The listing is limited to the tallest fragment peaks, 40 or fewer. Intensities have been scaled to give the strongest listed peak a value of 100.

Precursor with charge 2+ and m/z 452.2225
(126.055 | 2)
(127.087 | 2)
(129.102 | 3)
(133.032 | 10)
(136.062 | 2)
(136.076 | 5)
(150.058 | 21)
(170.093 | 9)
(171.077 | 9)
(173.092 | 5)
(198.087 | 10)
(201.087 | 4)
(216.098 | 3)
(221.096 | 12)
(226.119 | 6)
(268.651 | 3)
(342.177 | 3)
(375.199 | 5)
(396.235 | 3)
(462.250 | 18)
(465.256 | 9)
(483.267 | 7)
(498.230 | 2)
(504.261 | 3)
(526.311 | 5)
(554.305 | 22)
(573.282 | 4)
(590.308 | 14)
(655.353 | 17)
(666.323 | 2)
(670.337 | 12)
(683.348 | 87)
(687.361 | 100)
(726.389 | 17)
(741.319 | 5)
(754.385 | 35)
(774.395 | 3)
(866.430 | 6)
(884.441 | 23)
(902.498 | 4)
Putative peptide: RAPASAEAM
Certainty: secure
Not ruled out: none in contention
Mass error: +2.7 ppm
Bond coverage: 5 of 8
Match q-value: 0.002
Source protein: U3 small nucleolar RNA-associated protein NOL7 (NOL7, Q9UMY1)
Organism: Homo sapiens
Observed mass: 902.430 Da
Interpreted peaks:
- y1, 150.058
- y2, 221.096
- b4, 396.235
- b5, 483.267
- b6, 554.305
- b7, 683.348
- b7++, 342.177
- b8, 754.385
- b5-H2O, 465.256
- b6-H2O++, 268.651
- b7-NH3, 666.323
- a6, 526.311
- a7, 655.353
- a8, 726.389
- int. AE-CO, 173.092
- int. AE, 201.087

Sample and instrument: The sample analysed here came from Homo sapiens. Recorded for this sample: material: primary tumor tissue (colon); clinical group: colorectal adenocarcinoma; extract: HLA class I peptides (W6/32 immunoprecipitation). Was there a digestion step? No, the peptides were measured without protease treatment. Acquired on Orbitrap Ascend.